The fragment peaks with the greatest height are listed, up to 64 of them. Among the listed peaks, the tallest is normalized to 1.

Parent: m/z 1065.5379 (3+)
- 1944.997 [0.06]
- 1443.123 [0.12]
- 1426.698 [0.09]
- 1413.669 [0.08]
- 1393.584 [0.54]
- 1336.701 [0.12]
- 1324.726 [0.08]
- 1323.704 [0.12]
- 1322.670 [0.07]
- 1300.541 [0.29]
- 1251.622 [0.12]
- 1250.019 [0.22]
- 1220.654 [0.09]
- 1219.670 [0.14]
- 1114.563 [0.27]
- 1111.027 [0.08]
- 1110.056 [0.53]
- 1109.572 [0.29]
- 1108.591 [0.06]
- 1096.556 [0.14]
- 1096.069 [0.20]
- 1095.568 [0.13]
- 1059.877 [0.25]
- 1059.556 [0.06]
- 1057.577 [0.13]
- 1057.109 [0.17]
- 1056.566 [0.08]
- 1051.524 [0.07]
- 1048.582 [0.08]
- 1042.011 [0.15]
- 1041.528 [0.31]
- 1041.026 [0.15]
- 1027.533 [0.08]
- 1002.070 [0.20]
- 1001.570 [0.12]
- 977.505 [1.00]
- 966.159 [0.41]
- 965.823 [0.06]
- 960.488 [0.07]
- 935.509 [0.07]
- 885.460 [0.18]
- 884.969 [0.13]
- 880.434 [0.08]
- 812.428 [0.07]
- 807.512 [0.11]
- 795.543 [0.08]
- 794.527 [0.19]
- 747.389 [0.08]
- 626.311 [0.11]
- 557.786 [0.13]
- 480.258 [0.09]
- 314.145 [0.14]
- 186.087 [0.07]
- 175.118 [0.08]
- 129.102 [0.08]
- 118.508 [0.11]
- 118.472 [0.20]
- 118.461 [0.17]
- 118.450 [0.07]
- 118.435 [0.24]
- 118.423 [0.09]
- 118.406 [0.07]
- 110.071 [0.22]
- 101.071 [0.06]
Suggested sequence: LADGREAVNLASNDYLGLAHHPSLAEAFSR (90%)
PTMs: none | Calculated mass: 3193.5905 Da | Precursor mass error: +0.4 ppm | Share of listed intensity explained: 32% | Backbone bonds with an ion: 10 of 29 | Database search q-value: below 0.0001
Identified fragments: 110.071 (immonium H); 175.118 (y1); 480.258 (y4); 557.786 (y10 2+); 626.311 (y11 2+); 812.428 (b8); 880.434 (b17 2+); 884.969 (y16 2+); 960.488 (y9-NH3); 965.823 (y27 3+); 977.505 (y9); 1041.026 (b20 2+); 1041.528 (b20 2+ 13C); 1096.556 (y10-H2O); 1114.563 (y10); 1251.622 (y11); 1322.670 (y12); 1426.698 (b14)

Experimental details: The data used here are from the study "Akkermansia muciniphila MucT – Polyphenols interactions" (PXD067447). Sampled organism(s): Akkermansia muciniphila ATCC BAA-835. Sample conditions: strain: MucT (ATCC BAA-835); material: cells; medium: basal medium; treatment: vehicle control; time: 21 h. Enzyme used for proteolysis: trypsin. Which instrument and fragmentation? Orbitrap Exploris 480 and HCD.